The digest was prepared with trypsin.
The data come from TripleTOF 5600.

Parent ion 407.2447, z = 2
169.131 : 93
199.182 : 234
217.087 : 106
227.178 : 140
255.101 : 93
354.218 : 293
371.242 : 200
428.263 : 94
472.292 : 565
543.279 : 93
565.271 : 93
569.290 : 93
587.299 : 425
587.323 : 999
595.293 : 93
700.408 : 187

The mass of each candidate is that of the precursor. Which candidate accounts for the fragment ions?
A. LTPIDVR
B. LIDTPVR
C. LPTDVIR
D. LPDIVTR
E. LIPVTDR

Option B, LIDTPVR. Ion matches (b and y): 1 for A, 5 for B, 1 for C, 1 for D and 3 for E.

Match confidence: 0.99
Fragment assignments: a2 (199.182); b2 (227.178); y3-NH3 (354.218); y3 (371.242); y4 (472.292); y5 (587.323); y6 (700.408)